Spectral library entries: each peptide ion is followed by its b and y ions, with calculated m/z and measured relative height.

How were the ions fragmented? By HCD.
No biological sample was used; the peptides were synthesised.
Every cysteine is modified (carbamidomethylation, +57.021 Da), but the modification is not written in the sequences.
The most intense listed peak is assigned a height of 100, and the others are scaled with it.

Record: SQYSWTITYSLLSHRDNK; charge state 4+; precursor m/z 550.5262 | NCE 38
147.113 <52%> y1
216.098 <76%> b2
261.156 <37%> y2
376.183 <6%> y3
378.691 <11%> y6++
379.161 <20%> b3
435.233 <19%> y7++
466.193 <5%> b4
491.775 <11%> y8++
532.284 <27%> y4
535.291 <47%> y9++
616.823 <32%> y10++
667.347 <47%> y11++
669.343 <28%> y5
756.375 <100%> y6
774.412 <5%> y13++
869.459 <68%> y7
982.543 <23%> y8
1069.575 <47%> y9
1232.638 <6%> y10
1333.686 <4%> y11

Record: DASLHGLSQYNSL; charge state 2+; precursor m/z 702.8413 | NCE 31
110.071 <17%> immonium H
132.102 <22%> y1
187.071 <17%> b2
219.134 <83%> y2
274.103 <14%> b3
333.177 <13%> y3
347.680 <3%> b7++
387.187 <2%> b4
391.196 <2%> b8++
455.225 <7%> b9++
496.240 <22%> y4
524.246 <43%> b5
536.757 <9%> b10++
581.268 <40%> b6
593.778 <2%> b11++
624.299 <2%> y5
637.294 <20%> b12++
694.352 <85%> b7
781.384 <38%> b8
881.436 <9%> y8
909.442 <100%> b9
1018.495 <3%> y9
1072.506 <69%> b10
1131.579 <2%> y10
1186.549 <41%> b11
1218.611 <2%> y11
1273.581 <5%> b12

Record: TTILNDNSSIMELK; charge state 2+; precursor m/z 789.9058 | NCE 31
147.113 <15%> y1
203.103 <47%> b2
260.197 <27%> y2
316.187 <27%> b3
389.239 <19%> y3
429.271 <5%> b4
520.280 <36%> y4
575.774 <1%> y10++
632.316 <2%> y11++
633.364 <12%> y5
720.396 <18%> y6
772.384 <2%> b7
807.428 <22%> y7
921.471 <29%> y8
1036.498 <45%> y9
1150.541 <100%> y10
1263.625 <71%> y11
1376.709 <14%> y12

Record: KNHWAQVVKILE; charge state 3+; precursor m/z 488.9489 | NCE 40
148.060 <100%> y1
243.145 <17%> b2
261.145 <63%> y2
283.645 <19%> b4++
319.164 <30%> b5++
374.229 <6%> y3
380.204 <87%> b3
383.193 <24%> b6++
432.727 <31%> b7++
482.262 <10%> b8++
502.324 <37%> y4
566.283 <21%> b4
601.392 <26%> y5
602.851 <6%> b10++
637.320 <27%> b5
700.460 <11%> y6
765.379 <21%> b6
864.448 <26%> b7
963.516 <22%> b8

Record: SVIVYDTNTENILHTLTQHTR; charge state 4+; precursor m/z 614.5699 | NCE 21
175.119 <1%> y1
187.108 <50%> b2
300.192 <34%> b3
399.260 <13%> b4
497.265 <3%> y8++
521.946 <2%> y13+++
553.807 <2%> y9++
559.960 <3%> y14+++
593.643 <5%> y15+++
631.985 <17%> y16+++
642.332 <2%> y5
667.370 <9%> y11++
677.350 <2%> b6
686.340 <100%> y17+++
719.363 <65%> y18+++
727.371 <2%> b19+++
731.892 <10%> y12++
757.057 <70%> y19+++
782.416 <11%> y13++
839.437 <13%> y14++
889.961 <16%> y15++
947.474 <25%> y16++
1029.006 <42%> y17++
1078.540 <3%> y18++

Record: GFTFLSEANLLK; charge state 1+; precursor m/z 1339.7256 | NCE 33
147.113 <10%> y1
205.097 <10%> b2
260.197 <25%> y2
306.145 <64%> b3
373.281 <19%> y3
453.213 <29%> b4
487.324 <97%> y4
558.361 <100%> y5
566.297 <57%> b5
653.329 <27%> b6
687.404 <45%> y6
774.436 <98%> y7
782.372 <26%> b7
853.409 <43%> b8
887.520 <31%> y8
967.452 <42%> b9
1034.588 <29%> y9
1080.536 <99%> b10
1135.636 <10%> y10
1193.620 <13%> b11

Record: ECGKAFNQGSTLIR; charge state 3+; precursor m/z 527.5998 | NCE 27
175.119 <8%> y1
251.671 <3%> y4++
288.203 <14%> y2
290.081 <6%> b2
295.187 <2%> y5++
387.727 <4%> y7++
401.287 <19%> y3
404.176 <4%> b7++
444.749 <2%> y8++
468.206 <1%> b8++
502.335 <30%> y4
518.283 <5%> y9++
540.232 <1%> b10++
589.367 <32%> y5
617.849 <2%> y11++
646.388 <100%> y6
693.302 <3%> b6
726.375 <9%> y13++
774.447 <12%> y7
807.345 <3%> b7
888.490 <4%> y8
1035.558 <1%> y9
1106.595 <2%> y10

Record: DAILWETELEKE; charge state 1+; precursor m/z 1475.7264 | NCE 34
187.071 <8%> b2
276.155 <26%> y2
300.155 <100%> b3
405.198 <10%> y3
413.239 <63%> b4
518.282 <12%> y4
599.319 <25%> b5
647.325 <11%> y5
728.361 <19%> b6
748.372 <23%> y6
829.409 <7%> b7
877.415 <10%> y7
958.452 <7%> b8
1063.494 <6%> y8
1176.578 <3%> y9

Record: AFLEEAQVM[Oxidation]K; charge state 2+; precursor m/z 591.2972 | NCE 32
147.113 <8%> y1
219.113 <100%> b2
294.148 <30%> y2
296.660 <1%> y5++
332.197 <16%> b3
361.181 <1%> y6++
393.217 <23%> y3
425.702 <1%> y7++
461.239 <4%> b4
482.244 <5%> y8++
521.275 <11%> y4
555.779 <1%> y9++
590.282 <1%> b5
592.312 <29%> y5
661.319 <1%> b6
721.355 <45%> y6
789.378 <1%> b7
850.398 <54%> y7
888.446 <1%> b8
963.482 <36%> y8
1110.550 <1%> y9

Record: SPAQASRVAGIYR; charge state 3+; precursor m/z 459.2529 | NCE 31
175.119 <6%> y1
185.092 <11%> b2
256.129 <4%> b3
338.182 <1%> y2
349.683 <1%> b7++
384.188 <1%> b4
399.217 <1%> b8++
417.751 <1%> y7++
434.735 <1%> b9++
455.225 <1%> b5
461.267 <9%> y8++
496.785 <31%> y9++
508.288 <4%> y4
560.815 <55%> y10++
579.325 <5%> y5
596.333 <100%> y11++
601.320 <1%> b12++
644.860 <12%> y12++
678.393 <2%> y6

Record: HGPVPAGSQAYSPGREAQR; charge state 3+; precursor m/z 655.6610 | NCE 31
175.119 <11%> y1
195.088 <56%> b2
374.215 <4%> y3
391.209 <17%> b4
407.220 <3%> y7++
559.299 <2%> b6
703.842 <6%> y13++
739.361 <6%> y14++
787.887 <100%> y15++
796.384 <4%> b16++
813.433 <2%> y7
837.421 <8%> y16++
885.948 <96%> y17++
914.458 <66%> y18++

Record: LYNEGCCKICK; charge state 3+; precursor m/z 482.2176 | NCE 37
147.113 <34%> y1
274.665 <1%> y4++
277.155 <11%> b2
307.143 <100%> y2
354.680 <4%> y5++
391.198 <1%> b3
420.228 <30%> y3
434.696 <8%> y6++
463.206 <22%> y7++
527.728 <10%> y8++
548.323 <14%> y4
584.749 <11%> y9++
666.281 <3%> y10++
708.353 <19%> y5
868.384 <8%> y6
925.405 <31%> y7
1025.418 <2%> b8
1054.448 <9%> y8
1168.491 <3%> y9

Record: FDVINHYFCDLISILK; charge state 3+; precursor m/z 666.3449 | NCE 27
147.113 <11%> y1
260.197 <10%> y2
263.103 <47%> b2
362.171 <11%> b3
373.281 <2%> y3
460.313 <14%> y4
573.397 <13%> y5
656.277 <5%> b10++
686.481 <10%> y6
704.868 <24%> y11++
761.890 <32%> y12++
801.508 <12%> y7
818.432 <50%> y13++
867.966 <100%> y14++
889.420 <5%> b7
925.479 <76%> y15++
925.961 <33%> b15++
961.539 <15%> y8
1036.489 <3%> b8
1108.607 <15%> y9
1271.670 <13%> y10
1311.546 <2%> b10

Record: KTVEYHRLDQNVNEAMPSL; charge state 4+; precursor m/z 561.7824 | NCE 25
132.102 <100%> y1
219.134 <20%> y2
316.187 <68%> y3
462.237 <12%> b11+++
495.260 <20%> b12+++
533.274 <9%> b13+++
576.288 <37%> b14+++
599.967 <26%> b15+++
692.852 <28%> b11++
705.009 <14%> b18+++
742.386 <11%> b12++
799.408 <10%> b13++
863.929 <26%> b14++
899.448 <85%> b15++
964.968 <20%> b16++